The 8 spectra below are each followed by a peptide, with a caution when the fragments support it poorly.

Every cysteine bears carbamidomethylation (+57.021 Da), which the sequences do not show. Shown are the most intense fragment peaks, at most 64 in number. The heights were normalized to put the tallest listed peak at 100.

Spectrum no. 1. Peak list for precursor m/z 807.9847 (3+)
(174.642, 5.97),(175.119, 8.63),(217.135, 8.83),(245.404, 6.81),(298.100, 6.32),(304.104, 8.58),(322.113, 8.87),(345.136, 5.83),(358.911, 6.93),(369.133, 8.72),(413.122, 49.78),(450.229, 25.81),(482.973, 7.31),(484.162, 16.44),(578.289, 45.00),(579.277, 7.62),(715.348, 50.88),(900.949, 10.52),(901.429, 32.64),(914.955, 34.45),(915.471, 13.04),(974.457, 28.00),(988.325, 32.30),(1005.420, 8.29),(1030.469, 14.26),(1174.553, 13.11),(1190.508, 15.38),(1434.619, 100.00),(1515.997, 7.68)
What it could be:
#1 DCHACTQDPFCEWHQSTSR (confidence 0.99)
Molecular formula: C98H140N32O35S3 | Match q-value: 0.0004 | Order not shown by the fragments: D1-H3, C5-D8, P9-F10, S16-S18
Assignments: 1434.619 -> y11, 715.348 -> y6, 413.122 -> b3, 578.289 -> y5, 901.429 -> y7, 988.325 -> b8, 450.229 -> y4, 484.162 -> b4, 1190.508 -> y9, 1030.469 -> y8, 369.133 -> internal-CHA, 175.119 -> y1, 1005.420 -> y16(2+)

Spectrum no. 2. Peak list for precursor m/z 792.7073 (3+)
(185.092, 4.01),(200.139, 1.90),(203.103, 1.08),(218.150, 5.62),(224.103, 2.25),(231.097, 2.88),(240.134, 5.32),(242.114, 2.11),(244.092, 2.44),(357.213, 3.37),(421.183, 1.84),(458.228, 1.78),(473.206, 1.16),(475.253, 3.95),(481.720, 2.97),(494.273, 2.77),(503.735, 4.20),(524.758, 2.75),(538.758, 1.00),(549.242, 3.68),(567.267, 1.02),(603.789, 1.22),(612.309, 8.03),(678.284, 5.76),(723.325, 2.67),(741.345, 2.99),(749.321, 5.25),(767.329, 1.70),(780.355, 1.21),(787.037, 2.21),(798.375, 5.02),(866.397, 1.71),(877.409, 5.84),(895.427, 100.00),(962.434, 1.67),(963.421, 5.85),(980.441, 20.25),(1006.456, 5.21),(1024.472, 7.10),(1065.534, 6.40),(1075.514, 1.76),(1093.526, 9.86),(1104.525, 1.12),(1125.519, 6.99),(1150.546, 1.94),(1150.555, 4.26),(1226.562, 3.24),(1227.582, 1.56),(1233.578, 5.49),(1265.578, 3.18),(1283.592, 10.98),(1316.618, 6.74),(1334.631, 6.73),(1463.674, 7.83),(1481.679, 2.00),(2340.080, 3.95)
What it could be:
#1 EKVHENENIGTTEPGEHQEAK (confidence 0.99)
Molecular formula: C98H154N30O39 | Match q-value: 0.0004 | Order not shown by the fragments: E1-V3, N6-E7, Q18-E19, A20-K21
Assignments: 895.427 -> y8, 980.441 -> b8, 1283.592 -> y12, 1093.526 -> b9, 612.309 -> y5, 1463.674 -> b13-H2O, 1024.472 -> y9, 1125.519 -> y10, 1334.631 -> b12-H2O, 1065.534 -> a9, 963.421 -> b8-NH3, 877.409 -> y16(2+), 678.284 -> internal-PGEHQE, 218.150 -> y2, 1233.578 -> b11-H2O, 240.134 -> b2-H2O, 1006.456 -> y9-H2O, 798.375 -> y7, 503.735 -> y9-H2O(2+), 185.092 -> internal-TT-H2O, 475.253 -> y4, 549.242 -> internal-PGEHQ, 357.213 -> b3, 1226.562 -> y11, 1265.578 -> y12-H2O, 741.345 -> y6, 481.720 -> b8-H2O(2+), 231.097 -> internal-TE, 494.273 -> b4, 244.092 -> internal-EN, 787.037 -> prec-NH3(3+), 1481.679 -> b13, 1150.546 -> b10, 200.139 -> y2-H2O, 421.183 -> internal-PGEH, 458.228 -> y4-NH3, 1075.514 -> b9-H2O, 866.397 -> b7, 962.434 -> b8-H2O, 780.355 -> y7-H2O, 203.103 -> internal-TT, 567.267 -> b10-NH3(2+), 538.758 -> b9-NH3(2+)

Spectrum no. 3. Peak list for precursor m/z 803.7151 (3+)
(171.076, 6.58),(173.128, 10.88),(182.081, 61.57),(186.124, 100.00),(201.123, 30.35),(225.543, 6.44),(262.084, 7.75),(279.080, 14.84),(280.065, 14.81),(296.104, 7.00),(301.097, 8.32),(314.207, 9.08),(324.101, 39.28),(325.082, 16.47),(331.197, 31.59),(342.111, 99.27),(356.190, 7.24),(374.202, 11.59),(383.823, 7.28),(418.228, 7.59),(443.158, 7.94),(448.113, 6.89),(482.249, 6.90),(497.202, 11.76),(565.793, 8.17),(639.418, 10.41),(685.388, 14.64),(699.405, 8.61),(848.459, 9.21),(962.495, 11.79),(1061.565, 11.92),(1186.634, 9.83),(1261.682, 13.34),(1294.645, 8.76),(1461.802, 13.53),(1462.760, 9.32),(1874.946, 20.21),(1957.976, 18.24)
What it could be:
#1 STGKPTLYNVSLIMSDTASTCY (confidence 0.90)
Molecular formula: C103H165N25O37S2 | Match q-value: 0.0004 | Order not shown by the fragments: S1-K4, P5-L7, S11-L12, I13-S19
Assignments: 342.111 -> y2, 182.081 -> y1, 324.101 -> y2-H2O, 685.388 -> b7, 1261.682 -> b12, 1061.565 -> b10, 962.495 -> b9, 374.202 -> b4, 848.459 -> b8, 314.207 -> internal-SLI, 565.793 -> b11-H2O(2+), 443.158 -> y3, 356.190 -> b4-H2O, 171.076 -> b2-H2O

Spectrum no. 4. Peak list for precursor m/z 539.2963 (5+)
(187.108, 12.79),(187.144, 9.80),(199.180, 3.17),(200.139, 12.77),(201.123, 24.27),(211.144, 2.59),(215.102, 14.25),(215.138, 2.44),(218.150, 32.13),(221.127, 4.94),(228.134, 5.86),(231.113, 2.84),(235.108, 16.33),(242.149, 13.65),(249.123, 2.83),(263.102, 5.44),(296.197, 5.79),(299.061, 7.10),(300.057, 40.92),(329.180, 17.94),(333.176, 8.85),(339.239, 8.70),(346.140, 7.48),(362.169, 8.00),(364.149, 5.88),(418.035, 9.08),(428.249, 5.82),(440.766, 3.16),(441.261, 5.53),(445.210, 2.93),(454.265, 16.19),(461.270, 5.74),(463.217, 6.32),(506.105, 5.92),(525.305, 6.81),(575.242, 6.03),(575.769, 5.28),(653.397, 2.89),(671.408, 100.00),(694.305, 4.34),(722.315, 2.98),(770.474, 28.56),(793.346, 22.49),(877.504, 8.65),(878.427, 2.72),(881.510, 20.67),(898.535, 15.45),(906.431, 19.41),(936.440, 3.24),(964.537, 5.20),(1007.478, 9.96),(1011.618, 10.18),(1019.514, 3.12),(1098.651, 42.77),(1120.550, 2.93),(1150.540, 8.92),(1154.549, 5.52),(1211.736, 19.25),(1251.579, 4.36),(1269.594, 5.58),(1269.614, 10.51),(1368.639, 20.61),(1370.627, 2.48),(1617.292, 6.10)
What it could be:
#1 VDFTLSSERDFALLSLQVPLKDAK (confidence 0.99)
Molecular formula: C122H198N30O38 | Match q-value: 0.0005 | Order not shown by the fragments: V1-D2, L5-D10, F11-A12, P19-L20, A23-K24
Assignments: 671.408 -> y6, 1098.651 -> y10, 218.150 -> y2, 770.474 -> y7, 201.123 -> y2-NH3, 881.510 -> y8-NH3, 1368.639 -> b12, 1211.736 -> y11, 329.180 -> internal-SLQ, 235.108 -> internal-DF-CO, 454.265 -> internal-PLKD, 898.535 -> y8, 215.102 -> b2, 242.149 -> internal-LQ, 187.108 -> a2, 200.139 -> y2-H2O, 1011.618 -> y9, 187.144 -> internal-TL-CO, 1150.540 -> b10, 333.176 -> y3, 339.239 -> internal-PLK, 362.169 -> b3, 346.140 -> internal-DFT-H2O, 525.305 -> internal-PLKDA, 463.217 -> b4, 364.149 -> internal-DFT, 228.134 -> internal-QV, 428.249 -> internal-SLQV, 461.270 -> y4, 441.261 -> y8-NH3(2+), 263.102 -> internal-DF, 575.769 -> b10(2+), 221.127 -> internal-FT-CO, 440.766 -> y8-H2O(2+), 445.210 -> b4-H2O, 653.397 -> y6-H2O, 231.113 -> internal-FT-H2O, 249.123 -> internal-FT, 211.144 -> internal-PL, 215.138 -> internal-TL

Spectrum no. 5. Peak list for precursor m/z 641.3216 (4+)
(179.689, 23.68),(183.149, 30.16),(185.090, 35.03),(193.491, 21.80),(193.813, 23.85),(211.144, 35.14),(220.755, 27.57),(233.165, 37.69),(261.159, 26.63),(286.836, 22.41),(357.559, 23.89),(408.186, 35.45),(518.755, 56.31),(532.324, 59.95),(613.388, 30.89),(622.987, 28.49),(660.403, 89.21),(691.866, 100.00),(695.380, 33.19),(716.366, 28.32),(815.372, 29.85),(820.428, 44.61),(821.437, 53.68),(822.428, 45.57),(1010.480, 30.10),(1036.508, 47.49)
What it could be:
#1 SPVFLFEDHTGKPAPEDYPLFR (confidence 0.60)
#2 none of these (confidence 0.40)
Assignments: 532.324 -> y4, 518.755 -> y8(2+), 1036.508 -> y8, 820.428 -> b7, 185.090 -> b2, 695.380 -> y5

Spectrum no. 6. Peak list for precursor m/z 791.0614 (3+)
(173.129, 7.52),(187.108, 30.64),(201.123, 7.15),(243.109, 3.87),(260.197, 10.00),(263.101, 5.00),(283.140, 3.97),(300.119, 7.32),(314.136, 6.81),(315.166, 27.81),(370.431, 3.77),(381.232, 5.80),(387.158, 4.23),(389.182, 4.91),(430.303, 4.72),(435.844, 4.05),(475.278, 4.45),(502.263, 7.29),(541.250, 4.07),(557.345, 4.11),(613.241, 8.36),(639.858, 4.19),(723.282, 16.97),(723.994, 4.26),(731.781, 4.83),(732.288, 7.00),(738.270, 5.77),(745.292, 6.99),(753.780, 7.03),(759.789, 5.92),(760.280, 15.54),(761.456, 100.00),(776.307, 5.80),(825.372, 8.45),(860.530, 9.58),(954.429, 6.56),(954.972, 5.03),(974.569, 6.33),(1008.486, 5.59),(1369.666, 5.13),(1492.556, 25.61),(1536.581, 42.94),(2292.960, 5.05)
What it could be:
#1 SVQPDSPTDVNQENVPSFGILK (confidence 0.90)
Molecular formula: C103H163N27O37 | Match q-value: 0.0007 | Order not shown by the fragments: S1-V2, P4-E13, P16-F18, G19-I20, L21-K22
Assignments: 761.456 -> y7, 187.108 -> b2, 315.166 -> b3, 260.197 -> y2, 860.530 -> y8, 300.119 -> internal-PDS, 502.263 -> internal-PSFGI, 314.136 -> internal-PTD, 974.569 -> y9, 381.232 -> y7(2+), 389.182 -> internal-PSFG, 430.303 -> y4, 243.109 -> internal-NQ

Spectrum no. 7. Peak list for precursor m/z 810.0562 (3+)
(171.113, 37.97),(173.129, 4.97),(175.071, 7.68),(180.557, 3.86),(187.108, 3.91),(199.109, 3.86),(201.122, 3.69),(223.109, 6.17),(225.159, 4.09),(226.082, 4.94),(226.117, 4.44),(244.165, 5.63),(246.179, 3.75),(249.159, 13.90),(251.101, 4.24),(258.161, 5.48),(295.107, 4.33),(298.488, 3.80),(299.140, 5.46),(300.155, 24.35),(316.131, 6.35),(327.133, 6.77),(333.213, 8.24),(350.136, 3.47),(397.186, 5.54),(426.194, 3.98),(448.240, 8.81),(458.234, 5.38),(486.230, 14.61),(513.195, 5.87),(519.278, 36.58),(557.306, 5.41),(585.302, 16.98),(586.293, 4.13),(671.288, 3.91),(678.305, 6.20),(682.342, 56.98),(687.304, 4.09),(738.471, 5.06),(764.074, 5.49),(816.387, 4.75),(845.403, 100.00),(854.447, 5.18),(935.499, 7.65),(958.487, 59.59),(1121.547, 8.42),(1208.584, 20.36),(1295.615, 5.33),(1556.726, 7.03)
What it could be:
#1 GLEWVSSISSSSSYIYYADSVK (confidence 0.99)
Molecular formula: C110H162N24O38 | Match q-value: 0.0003 | Order not shown by the fragments: G1-L2, S6-I8, V21-K22
Assignments: 845.403 -> y7, 958.487 -> y8, 682.342 -> y6, 171.113 -> b2, 519.278 -> y5, 300.155 -> b3, 1208.584 -> y10, 585.302 -> b5, 486.230 -> b4, 448.240 -> y4, 1121.547 -> y9, 333.213 -> y3, 175.071 -> internal-SS, 1556.726 -> y14, 327.133 -> internal-YY, 316.131 -> internal-EW, 223.109 -> internal-SY-CO, 513.195 -> internal-YYAD, 299.140 -> internal-YY-CO, 557.306 -> a5, 1295.615 -> y11, 854.447 -> b8-H2O, 173.129 -> internal-SI-CO, 251.101 -> internal-SY, 187.108 -> internal-VS, 246.179 -> y2, 201.122 -> internal-SI, 350.136 -> internal-YAD

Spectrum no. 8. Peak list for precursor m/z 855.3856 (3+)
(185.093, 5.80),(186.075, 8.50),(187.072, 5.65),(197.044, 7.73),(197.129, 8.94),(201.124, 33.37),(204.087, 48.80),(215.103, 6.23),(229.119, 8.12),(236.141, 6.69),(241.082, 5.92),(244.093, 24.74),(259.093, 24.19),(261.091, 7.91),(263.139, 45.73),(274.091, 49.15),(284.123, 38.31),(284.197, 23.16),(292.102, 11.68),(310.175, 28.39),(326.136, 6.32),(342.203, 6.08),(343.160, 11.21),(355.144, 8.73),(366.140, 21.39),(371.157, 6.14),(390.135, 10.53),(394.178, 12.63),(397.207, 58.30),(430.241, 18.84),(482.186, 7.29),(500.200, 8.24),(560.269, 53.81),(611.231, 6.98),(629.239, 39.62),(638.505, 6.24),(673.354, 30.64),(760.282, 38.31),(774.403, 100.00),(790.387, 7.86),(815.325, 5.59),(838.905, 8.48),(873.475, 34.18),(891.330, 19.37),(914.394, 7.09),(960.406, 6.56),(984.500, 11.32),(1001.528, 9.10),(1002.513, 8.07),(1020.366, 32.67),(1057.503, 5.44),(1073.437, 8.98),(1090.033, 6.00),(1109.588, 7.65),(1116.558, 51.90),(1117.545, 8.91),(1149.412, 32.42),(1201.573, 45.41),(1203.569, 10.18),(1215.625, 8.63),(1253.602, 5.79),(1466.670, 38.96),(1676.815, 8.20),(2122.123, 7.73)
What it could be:
#1 SLPGESEEMMEEVDQVTLYSYK (confidence 0.99)
Molecular formula: C110H170N24O42S2 | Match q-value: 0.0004 | Order not shown by the fragments: S1-L2, P3-M9, M10-E12, Y21-K22
Assignments: 774.403 -> y6, 397.207 -> y3, 560.269 -> y4, 1116.558 -> y9, 629.239 -> internal-PGESEE, 284.123 -> internal-PGE, 873.475 -> y7, 201.124 -> b2, 673.354 -> y5, 310.175 -> y2, 984.500 -> y8-NH3, 343.160 -> internal-VDQ, 390.135 -> internal-EEM, 1001.528 -> y8, 1073.437 -> b10-H2O, 1215.625 -> y10, 500.200 -> internal-PGESE, 960.406 -> b9, 371.157 -> internal-PGES

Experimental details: This sample is of Homo sapiens origin. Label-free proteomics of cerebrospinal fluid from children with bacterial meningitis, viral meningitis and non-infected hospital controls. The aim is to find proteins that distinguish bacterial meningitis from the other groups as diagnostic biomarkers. CSF 50 ul, RapigestSF denaturation, DTT reduction, IAM alkylation, overnight trypsin digestion, desalting; nanoLC (EASY-nLC 1000) Q Exactive Plus, 120 min gradient, DDA HCD. Cleaved with trypsin. Where isotope peaks gave a fragment's charge, it was converted to its singly charged m/z.